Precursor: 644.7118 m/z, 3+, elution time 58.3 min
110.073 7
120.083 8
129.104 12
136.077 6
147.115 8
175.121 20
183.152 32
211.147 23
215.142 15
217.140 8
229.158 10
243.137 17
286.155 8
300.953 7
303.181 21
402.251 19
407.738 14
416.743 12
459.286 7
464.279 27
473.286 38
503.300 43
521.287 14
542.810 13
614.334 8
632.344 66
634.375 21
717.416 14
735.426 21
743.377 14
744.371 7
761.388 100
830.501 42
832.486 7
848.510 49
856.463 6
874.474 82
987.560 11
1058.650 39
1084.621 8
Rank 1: GNVIHITLPIIEETVQR
Reliability: 0.99
Modifications: none
Formula: C86H146N24O26
Error: +15.3 ppm
Matched intensity: 88%
Cleavages seen: 12 of 16
From protein: Replication-associated recombination protein A (KII88_08660, A0AB35G1B3)
Organism: Leuconostoc gelidum
Measured neutral mass: 1931.114 Da
Fragment matches: 175.121: y1; 303.181: y2; 402.251: y3; 503.300: y4; 632.344: y5; 761.388: y6; 874.474: y7; 987.560: y8; 1084.621: y9; 542.810: y9²⁺; 521.287: b5; 634.375: b6; 735.426: b7; 848.510: b8; 473.286: b9²⁺; 1058.650: b10; 286.155: y2-NH3; 614.334: y5-H2O; 743.377: y6-H2O; 856.463: y7-H2O; 717.416: b7-H2O; 830.501: b8-H2O; 464.279: b9-H2O²⁺; 183.152: LP-CO internal; 211.147: LP internal; 215.142: IT internal; 243.137: IE internal; 110.073: immonium H

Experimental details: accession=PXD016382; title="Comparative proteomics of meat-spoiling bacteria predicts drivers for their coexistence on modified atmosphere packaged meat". Sample details: material: bacterial cells; medium: meat simulation medium; time: exponential growth phase. Digestion protease: trypsin. Fragmentation by HCD; spectra measured on Q Exactive HF-X.